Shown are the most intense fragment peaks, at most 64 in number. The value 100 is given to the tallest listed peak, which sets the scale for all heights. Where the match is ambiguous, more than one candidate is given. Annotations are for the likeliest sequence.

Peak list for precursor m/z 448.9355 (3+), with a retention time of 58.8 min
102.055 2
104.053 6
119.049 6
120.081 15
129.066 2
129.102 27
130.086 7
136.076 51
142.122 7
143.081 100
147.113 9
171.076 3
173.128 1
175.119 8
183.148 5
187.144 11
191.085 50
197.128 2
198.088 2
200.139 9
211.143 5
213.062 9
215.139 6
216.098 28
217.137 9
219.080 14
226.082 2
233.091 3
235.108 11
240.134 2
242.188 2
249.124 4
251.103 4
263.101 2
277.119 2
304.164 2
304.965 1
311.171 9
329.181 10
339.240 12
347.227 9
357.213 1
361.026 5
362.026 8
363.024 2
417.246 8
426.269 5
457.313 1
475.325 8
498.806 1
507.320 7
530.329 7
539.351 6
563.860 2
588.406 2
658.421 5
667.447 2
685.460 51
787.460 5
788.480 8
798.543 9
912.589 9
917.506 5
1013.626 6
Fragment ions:
y6 685.460
a2 191.085
y1-H2O 129.102
b2 219.080
int PLK 339.240
int ITN 329.181
y8 912.589
int ITN-H2O 311.171
y1 147.113
y7 798.543
y3 347.227
y4 475.325
y9^2 507.320
y1-NH3 130.086
int PLKSL 539.351
y9 1013.626
immonium M 104.053
int PLKS 426.269
y6-H2O 667.447
a3 304.164
y5 588.406
y2-H2O 242.188
y10^2 563.860
y9-NH3^2 498.806
y4-H2O 457.313
Proposed sequence: SMITNLPLKSLK, probability 99%
Elemental formula: C60H109N15O17S
Calculated mass: 1343.7847 Da
Explained intensity: 42%
Cleavages seen: 9 of 11
Source protein: Uncharacterized protein (DPMN_026951, A0A9D4LUD5)
Residues: 114-125

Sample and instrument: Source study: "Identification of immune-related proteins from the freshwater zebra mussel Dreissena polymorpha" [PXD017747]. Biological source: Dreissena polymorpha. Protein digestion was performed with trypsin. Acquisition instrument: Q Exactive HF.